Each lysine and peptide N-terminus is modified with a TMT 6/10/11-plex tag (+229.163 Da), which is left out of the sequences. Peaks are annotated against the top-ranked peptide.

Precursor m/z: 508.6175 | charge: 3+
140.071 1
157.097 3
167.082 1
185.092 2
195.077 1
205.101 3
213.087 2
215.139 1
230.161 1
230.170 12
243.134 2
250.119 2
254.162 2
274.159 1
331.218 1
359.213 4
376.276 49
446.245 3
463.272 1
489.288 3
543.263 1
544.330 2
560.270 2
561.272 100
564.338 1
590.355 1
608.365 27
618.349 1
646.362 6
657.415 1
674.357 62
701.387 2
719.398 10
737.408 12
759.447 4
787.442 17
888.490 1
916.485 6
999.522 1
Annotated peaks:
m/z 215.14: internal LE-CO
m/z 230.17: cleaved tag
m/z 243.13: internal LE
m/z 254.16: y2++
m/z 331.22: a1
m/z 359.21: b1
m/z 376.28: y1
m/z 446.25: b2
m/z 543.26: b3-H2O
m/z 561.27: b3
m/z 590.36: y3-H2O
m/z 608.37: y3
m/z 646.36: a4
m/z 674.36: b4
m/z 719.40: y4-H2O
m/z 737.41: y4
m/z 759.45: a5
m/z 787.44: b5
m/z 888.49: a6
m/z 916.49: b6
m/z 999.52: b7-H2O
Hits:
1) ESDLLETMK	high
Modifications: only the fixed ones | Molecular formula: C60[13C]8H116N12[15N]2O22S | Theoretical neutral mass: 1522.8318 Da | Protein's organism: Drosophila melanogaster | Neutral mass: 1522.831 Da | Stretches of unproven order: none

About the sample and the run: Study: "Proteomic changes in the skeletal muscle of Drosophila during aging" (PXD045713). Sample source (organism): Drosophila melanogaster. Recorded for this sample: run type: fraction series; strain: w1118; material: thorax (skeletal muscle), male; mixed conditions: age 1 week and 8 weeks; fraction: 8. Peptides were produced with trypsin as the protease. Note that the data were acquired on Orbitrap Fusion with HCD fragmentation.